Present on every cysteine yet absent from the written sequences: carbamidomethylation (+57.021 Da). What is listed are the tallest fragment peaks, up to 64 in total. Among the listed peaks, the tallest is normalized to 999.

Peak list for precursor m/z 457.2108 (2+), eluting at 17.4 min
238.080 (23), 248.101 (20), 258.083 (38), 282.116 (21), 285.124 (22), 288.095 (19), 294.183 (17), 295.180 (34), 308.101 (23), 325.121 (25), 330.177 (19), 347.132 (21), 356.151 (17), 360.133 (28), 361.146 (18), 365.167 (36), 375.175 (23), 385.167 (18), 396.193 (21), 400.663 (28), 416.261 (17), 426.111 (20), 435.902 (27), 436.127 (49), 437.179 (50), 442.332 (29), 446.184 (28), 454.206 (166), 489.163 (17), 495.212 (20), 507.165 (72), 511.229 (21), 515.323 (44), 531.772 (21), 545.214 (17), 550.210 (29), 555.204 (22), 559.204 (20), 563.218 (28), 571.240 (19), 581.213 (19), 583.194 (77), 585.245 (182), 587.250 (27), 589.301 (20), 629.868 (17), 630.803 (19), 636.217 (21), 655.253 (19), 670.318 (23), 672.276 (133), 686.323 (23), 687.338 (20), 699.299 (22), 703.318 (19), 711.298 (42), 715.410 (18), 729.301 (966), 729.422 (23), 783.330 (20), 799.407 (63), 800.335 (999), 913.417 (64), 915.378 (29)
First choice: LAGSMCFK (confidence 50%) / IAGSMCFK (confidence 50%)
The sequence fits with Ile and with Leu.
Interpreted peaks (top candidate): 308.10 internal-CF | 347.13 internal-AGSM | 356.15 y6-H2O++ | 436.13 internal-GSMC | 437.18 y3-NH3 | 454.21 y3 | 585.25 y4 | 655.25 y5-NH3 | 672.28 y5 | 729.30 y6 | 800.34 y7 | 913.42 precursor

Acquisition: Proteins were digested with trypsin.